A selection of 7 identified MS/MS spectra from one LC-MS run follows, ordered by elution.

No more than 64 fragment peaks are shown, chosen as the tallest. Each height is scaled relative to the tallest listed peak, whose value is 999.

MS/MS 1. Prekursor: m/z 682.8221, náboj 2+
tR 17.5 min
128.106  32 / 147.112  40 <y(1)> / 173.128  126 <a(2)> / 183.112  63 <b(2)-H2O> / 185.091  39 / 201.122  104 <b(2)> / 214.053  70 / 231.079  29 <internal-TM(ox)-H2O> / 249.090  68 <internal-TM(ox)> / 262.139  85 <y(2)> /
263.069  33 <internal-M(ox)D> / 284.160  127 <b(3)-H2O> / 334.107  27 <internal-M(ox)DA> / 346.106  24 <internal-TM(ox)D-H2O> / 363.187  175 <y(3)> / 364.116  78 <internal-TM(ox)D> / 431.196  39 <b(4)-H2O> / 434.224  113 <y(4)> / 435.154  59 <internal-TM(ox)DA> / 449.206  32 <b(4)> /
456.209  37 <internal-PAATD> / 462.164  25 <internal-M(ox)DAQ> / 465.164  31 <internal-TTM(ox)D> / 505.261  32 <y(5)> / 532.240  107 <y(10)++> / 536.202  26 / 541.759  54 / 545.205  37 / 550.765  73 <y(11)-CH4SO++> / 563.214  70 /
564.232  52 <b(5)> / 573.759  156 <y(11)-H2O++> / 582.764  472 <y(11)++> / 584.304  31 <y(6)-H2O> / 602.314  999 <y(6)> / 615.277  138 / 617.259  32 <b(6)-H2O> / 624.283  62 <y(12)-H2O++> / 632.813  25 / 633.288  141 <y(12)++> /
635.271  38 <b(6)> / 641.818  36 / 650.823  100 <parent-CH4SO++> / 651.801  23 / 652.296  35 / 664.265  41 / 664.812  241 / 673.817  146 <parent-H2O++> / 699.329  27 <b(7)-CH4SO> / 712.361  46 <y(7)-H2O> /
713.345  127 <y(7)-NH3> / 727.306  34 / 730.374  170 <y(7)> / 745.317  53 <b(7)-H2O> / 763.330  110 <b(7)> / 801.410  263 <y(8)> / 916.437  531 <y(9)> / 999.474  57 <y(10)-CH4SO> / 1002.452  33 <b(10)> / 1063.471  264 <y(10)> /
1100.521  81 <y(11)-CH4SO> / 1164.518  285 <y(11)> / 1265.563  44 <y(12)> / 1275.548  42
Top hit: VTTM(ox)DAQPAATDK (firm)
Modified residues: oxidation on M4; Calculated mass: 1363.6289 Da; Explained intensity: 86%; Precursor neutral mass: 1363.630 Da

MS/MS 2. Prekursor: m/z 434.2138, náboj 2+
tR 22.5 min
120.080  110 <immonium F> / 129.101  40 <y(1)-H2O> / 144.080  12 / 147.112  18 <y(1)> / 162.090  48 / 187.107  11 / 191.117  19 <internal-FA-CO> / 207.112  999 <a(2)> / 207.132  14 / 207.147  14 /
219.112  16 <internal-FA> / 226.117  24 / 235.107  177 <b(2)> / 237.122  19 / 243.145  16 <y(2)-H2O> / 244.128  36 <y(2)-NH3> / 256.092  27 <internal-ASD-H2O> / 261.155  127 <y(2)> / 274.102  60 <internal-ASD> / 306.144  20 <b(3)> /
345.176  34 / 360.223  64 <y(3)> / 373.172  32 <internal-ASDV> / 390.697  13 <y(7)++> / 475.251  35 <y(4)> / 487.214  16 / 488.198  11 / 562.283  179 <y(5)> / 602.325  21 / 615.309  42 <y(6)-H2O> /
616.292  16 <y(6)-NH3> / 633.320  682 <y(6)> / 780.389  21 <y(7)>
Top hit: SFASDVNK (firm)
Modified residues: none; Calculated mass: 866.4134 Da; Explained intensity: 92%; Precursor neutral mass: 866.413 Da

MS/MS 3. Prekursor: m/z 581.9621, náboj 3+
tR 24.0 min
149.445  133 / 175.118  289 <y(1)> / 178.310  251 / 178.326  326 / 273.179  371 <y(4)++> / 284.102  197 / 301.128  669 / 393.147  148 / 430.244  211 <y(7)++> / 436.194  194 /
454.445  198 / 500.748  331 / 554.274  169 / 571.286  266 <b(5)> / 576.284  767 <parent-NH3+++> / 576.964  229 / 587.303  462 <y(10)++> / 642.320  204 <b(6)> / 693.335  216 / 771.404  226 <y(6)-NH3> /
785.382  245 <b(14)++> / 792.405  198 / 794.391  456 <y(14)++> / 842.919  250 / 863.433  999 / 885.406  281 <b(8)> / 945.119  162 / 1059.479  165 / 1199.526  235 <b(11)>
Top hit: RAVEDANEAQDTLRR (good)
Modified residues: none; Calculated mass: 1742.8660 Da; Explained intensity: 45%; Precursor neutral mass: 1742.864 Da

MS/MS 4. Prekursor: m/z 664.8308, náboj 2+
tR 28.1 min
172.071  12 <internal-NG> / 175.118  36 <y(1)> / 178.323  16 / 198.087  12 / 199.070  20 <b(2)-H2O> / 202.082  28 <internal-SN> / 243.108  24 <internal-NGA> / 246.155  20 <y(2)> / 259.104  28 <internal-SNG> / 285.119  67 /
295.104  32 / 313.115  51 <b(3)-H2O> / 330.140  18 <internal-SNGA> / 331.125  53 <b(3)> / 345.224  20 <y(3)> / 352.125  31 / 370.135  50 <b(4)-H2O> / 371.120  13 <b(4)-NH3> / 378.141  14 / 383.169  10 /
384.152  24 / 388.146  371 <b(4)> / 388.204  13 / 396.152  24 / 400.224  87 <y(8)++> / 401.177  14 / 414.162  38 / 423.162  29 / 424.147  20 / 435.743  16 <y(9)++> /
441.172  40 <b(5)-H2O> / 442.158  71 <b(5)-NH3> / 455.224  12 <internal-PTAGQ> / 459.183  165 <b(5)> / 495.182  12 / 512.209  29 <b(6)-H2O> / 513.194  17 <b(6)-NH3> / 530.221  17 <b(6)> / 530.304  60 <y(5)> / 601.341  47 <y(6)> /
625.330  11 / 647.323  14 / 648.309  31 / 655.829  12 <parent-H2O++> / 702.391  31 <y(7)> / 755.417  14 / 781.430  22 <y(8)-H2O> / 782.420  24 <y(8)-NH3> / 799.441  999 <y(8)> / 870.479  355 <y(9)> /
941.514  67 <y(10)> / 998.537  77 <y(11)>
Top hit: (ac)-SSNGAAPTAGQVAR (firm)
Modified residues: acetylation on the N-terminus; Calculated mass: 1327.6480 Da; Explained intensity: 87%; Precursor neutral mass: 1327.647 Da

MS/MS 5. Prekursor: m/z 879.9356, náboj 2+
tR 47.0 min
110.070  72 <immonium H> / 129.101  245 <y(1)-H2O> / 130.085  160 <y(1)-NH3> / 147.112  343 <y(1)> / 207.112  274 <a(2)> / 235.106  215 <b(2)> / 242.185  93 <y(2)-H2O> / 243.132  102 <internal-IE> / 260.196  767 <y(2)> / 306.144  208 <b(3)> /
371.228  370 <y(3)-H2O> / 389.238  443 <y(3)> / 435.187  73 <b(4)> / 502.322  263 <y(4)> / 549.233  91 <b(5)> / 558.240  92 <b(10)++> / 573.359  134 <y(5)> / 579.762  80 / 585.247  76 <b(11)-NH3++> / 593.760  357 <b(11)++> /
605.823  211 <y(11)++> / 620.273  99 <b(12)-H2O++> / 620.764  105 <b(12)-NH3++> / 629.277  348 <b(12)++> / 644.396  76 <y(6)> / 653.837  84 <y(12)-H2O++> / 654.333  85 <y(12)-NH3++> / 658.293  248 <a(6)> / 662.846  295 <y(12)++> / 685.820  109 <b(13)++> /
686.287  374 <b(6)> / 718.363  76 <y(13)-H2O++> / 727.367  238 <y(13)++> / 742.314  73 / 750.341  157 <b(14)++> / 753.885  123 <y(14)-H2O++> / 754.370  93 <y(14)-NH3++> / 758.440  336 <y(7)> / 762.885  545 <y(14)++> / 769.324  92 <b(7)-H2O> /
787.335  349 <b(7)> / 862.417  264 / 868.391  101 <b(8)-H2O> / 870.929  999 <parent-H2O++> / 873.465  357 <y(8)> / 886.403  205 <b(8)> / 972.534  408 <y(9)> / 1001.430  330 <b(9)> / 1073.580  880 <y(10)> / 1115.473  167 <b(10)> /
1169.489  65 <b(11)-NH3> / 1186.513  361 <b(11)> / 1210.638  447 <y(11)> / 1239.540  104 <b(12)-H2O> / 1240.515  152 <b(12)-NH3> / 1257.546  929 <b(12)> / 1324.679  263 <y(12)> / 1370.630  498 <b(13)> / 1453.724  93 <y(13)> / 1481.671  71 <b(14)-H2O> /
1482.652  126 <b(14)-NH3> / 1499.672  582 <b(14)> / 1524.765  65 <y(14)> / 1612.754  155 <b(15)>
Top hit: SFAENHTVDNAAIELK (firm)
Modified residues: none; Calculated mass: 1757.8584 Da; Explained intensity: 97%; Precursor neutral mass: 1757.857 Da

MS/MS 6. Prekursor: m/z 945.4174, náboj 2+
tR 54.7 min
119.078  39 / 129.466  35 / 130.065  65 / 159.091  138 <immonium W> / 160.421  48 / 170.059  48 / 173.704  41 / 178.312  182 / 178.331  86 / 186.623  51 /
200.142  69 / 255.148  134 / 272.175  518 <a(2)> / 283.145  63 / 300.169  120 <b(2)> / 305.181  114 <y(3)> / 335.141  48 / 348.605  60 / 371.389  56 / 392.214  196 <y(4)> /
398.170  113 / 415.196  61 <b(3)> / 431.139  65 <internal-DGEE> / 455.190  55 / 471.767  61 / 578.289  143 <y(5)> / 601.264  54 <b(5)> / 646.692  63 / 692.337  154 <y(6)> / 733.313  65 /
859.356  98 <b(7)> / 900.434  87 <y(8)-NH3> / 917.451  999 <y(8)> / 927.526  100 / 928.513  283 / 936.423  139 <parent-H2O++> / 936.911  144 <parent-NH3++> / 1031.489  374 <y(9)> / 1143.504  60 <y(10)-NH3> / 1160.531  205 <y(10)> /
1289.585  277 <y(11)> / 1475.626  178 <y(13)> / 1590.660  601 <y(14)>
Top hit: WLDGEEENPQNWSGTK (firm)
Modified residues: none; Calculated mass: 1888.8228 Da; Explained intensity: 73%; Precursor neutral mass: 1888.820 Da

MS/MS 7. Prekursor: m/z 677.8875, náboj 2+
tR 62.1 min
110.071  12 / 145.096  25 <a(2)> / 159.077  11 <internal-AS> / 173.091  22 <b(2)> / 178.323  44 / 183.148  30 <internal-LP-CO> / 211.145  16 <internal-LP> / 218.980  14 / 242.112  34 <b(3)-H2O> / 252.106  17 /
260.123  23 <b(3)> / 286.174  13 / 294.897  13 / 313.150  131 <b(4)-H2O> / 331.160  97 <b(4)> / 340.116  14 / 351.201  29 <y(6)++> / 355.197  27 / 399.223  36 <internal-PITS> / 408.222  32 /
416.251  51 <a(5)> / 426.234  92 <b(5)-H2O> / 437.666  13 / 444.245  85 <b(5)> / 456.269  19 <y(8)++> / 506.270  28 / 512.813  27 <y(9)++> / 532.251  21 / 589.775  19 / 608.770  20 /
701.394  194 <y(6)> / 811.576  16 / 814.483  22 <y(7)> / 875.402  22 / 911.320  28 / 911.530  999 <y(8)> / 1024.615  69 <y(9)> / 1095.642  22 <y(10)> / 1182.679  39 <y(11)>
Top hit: TASALPIPITSQR (firm)
Modified residues: none; Calculated mass: 1353.7616 Da; Explained intensity: 85%; Precursor neutral mass: 1353.760 Da

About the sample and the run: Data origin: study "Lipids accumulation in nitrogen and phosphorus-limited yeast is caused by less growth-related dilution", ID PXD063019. Organisms in this study: Yarrowia lipolytica and Rhodotorula toruloides. Sample conditions: strain: IFO0880; material: cells; method: label-free data-dependent acquisition, Orbitrap Fusion Lumos. Digested with trypsin. Fragmentation = HCD.